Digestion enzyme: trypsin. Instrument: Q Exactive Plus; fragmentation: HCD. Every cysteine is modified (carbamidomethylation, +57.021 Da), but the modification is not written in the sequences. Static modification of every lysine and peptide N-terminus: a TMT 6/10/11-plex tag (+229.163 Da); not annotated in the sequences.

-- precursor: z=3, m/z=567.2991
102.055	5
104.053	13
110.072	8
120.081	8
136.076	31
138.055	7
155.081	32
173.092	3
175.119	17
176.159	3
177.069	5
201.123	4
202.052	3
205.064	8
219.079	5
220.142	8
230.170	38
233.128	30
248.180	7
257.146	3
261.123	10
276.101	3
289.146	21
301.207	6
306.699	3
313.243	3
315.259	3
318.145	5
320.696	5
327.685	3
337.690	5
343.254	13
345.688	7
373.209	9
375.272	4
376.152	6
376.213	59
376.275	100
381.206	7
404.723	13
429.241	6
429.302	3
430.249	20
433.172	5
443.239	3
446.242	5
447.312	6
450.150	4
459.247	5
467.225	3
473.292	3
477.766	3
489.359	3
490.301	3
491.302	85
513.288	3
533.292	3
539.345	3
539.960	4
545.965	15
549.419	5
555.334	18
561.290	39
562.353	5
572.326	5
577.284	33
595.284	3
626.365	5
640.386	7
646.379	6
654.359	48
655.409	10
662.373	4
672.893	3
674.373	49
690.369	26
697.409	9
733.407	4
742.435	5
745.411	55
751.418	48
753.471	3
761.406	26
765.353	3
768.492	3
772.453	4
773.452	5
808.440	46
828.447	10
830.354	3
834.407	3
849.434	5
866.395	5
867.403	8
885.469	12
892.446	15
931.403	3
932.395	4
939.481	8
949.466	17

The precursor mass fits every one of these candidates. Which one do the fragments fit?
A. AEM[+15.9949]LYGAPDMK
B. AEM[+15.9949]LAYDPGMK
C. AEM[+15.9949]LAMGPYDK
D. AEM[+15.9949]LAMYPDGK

C = AEM[+15.9949]LAMGPYDK.

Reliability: high
Could also be: AEMLAM[+15.9949]GPYDK, very low
Ion assignments for the first candidate: y1+ = 376.275, y2+ = 491.302, y4++ = 376.213, y4+ = 751.418, y3+ = 654.359, y5+ = 808.440, prec-H2O+++ = 561.290, tag ion = 230.170, b3+ = 577.284, internal GP = 155.081, imm. Y = 136.076, internal PY-CO = 233.128, b4+ = 690.369, b5+ = 761.406, b2+ = 430.249, b7+ = 949.466, prec-CH4SO+++ = 545.965, b6+ = 892.446, y5++ = 404.723, imm. M = 104.053, b7-CH4SO+ = 885.469, b6-CH4SO+ = 828.447, internal PY = 261.123, b5-CH4SO+ = 697.409, y6+ = 939.481, b1+ = 301.207, internal PYD = 376.152, internal GPY = 318.145, imm. E = 102.055, internal GPYD = 433.172, y4-H2O+ = 733.407, a4+ = 662.373, y2-H2O+ = 473.292, b3-CH4SO+ = 513.288, y3++ = 327.685